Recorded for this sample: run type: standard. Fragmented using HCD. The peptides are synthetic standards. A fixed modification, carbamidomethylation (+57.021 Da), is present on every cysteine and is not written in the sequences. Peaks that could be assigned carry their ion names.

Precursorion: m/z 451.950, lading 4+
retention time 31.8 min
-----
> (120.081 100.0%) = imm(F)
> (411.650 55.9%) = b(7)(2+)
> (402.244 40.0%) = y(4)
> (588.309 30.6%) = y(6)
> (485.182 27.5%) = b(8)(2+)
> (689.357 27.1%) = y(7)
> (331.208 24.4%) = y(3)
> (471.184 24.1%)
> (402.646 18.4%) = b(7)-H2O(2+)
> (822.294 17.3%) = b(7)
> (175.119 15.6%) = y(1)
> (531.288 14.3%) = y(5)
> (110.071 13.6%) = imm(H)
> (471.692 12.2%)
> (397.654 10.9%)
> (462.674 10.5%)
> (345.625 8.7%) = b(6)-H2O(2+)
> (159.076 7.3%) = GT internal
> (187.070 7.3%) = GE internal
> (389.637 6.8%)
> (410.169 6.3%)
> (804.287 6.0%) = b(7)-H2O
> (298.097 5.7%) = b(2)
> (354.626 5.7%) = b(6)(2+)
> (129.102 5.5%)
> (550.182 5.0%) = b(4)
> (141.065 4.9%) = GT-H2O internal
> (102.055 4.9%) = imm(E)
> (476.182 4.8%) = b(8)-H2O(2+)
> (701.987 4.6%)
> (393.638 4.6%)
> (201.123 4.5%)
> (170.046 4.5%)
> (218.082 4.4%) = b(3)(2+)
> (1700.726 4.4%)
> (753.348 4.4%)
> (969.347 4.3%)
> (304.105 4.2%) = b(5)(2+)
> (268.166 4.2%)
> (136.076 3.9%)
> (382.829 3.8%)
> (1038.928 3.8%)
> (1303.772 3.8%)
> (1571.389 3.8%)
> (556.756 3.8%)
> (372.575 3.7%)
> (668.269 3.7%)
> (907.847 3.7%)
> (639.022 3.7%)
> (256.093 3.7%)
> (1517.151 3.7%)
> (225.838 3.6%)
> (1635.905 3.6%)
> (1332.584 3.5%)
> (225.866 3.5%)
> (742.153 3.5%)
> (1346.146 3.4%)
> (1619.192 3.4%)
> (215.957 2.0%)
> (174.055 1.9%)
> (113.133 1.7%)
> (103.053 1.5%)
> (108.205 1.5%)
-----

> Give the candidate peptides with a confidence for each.
  HCHDGTNFFTGEAGVR (very high)

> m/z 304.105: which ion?
The m/z 304.105 peak is b(5)(2+), meaning the first 5 residues (HCHDG), charge 2+.

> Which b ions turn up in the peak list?
b2, b3, b4, b5, b6, b7 and b8.

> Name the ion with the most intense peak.
m/z 120.081 is imm(F): the immonium ion of phenylalanine.

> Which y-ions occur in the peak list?
y1, y3, y4, y5, y6 and y7.